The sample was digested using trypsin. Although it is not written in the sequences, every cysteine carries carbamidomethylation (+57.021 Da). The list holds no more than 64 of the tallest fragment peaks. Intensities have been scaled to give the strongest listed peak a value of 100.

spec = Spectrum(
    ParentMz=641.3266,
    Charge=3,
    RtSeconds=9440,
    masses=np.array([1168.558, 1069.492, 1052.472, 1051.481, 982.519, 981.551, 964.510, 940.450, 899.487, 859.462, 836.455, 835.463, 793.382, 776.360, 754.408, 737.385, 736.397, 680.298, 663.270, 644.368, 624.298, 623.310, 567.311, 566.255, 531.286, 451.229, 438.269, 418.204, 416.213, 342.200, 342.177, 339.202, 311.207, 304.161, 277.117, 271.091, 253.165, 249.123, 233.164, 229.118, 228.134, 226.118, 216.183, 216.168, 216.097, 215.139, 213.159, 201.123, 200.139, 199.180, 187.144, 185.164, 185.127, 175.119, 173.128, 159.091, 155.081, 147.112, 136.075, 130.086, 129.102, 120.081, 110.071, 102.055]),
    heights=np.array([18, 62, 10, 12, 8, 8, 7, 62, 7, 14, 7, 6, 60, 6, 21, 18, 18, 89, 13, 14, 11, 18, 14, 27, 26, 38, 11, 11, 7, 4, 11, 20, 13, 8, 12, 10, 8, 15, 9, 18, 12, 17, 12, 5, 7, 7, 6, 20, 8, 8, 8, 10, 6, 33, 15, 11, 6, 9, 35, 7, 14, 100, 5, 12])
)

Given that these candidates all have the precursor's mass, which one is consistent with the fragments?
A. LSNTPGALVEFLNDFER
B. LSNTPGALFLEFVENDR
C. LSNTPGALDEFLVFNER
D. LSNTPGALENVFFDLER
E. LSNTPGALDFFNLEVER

Candidate A.

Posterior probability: 99%
Peak identities: y1 175.119, y2 304.161, y3 451.229, y3++ 226.118, y4 566.255, y5 680.298, y6 793.382, y7 940.450, y8 1069.492, y9 1168.558, b2 201.123, b4 416.213, b8 754.408, b10 982.519, y5-NH3 663.270, y6-NH3 776.360, y8-H2O 1051.481, y8-NH3 1052.472, b7-H2O 623.310, b7-NH3 624.298, b8-H2O 736.397, b8-NH3 737.385, b9-H2O 835.463, b9-NH3 836.455, b10-H2O 964.510, a2 173.128, int. PG 155.081, int. AL 185.127, int. LV-CO 185.164, int. LN-CO 200.139, int. LV 213.159, int. NT 216.097, int. LN 228.134, int. VE 229.118, int. EF-CO 249.123, int. EF 277.117, int. PGAL 339.202, int. LVE 342.200, int. PGALV 438.269, int. PGALVE 567.311, immonium E 102.055, immonium F 120.081